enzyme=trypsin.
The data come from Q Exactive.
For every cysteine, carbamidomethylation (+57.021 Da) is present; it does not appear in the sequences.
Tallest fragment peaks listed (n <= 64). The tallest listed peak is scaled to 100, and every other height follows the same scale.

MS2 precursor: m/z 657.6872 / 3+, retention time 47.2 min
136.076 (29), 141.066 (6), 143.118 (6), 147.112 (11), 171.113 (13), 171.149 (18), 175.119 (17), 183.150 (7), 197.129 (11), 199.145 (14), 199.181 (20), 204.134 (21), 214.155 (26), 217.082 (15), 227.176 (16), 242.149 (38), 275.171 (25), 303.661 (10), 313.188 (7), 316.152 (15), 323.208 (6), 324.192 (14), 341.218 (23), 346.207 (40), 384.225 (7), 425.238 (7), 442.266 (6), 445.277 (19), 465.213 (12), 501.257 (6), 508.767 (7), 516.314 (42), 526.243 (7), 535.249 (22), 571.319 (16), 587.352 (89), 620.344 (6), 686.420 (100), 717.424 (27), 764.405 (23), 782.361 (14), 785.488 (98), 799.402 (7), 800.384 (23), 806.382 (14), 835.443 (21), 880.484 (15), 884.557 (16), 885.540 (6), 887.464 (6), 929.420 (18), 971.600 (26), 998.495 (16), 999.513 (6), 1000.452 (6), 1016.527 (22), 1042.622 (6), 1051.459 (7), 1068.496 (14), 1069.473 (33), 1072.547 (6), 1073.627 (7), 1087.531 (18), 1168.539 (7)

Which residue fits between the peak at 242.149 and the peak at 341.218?
A gap of 99.069 fits valine (V), residue mass 99.068.

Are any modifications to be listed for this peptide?
Yes. Present: deamidation on N5.

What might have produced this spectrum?
QIVTN[+0.9840]GGEEASVVVAAVAAGK
Est. probability: 0.90

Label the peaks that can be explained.
ion	m/z
y8	686.420
y9	785.488
y7	587.352
y6	516.314
y4	346.207
b2	242.149
b11-18	1069.473
a2	214.155
y3	275.171
b8	800.384
b3	341.218
y2	204.134
y5	445.277
internal-VV-28	171.149
b9	929.420
y10	884.557
internal-VTN[+0.9840]	316.152
internal-TN[+0.9840]	217.082
b3-17	324.192
internal-VV	199.145
b8-18	782.361
internal-VA	171.113
y1	147.112
internal-AAVA	313.188
b12-18	1168.539
b4-17	425.238
b10	1000.452
internal-VA-28	143.118
b4	442.266
b3-18	323.208
y12	1042.622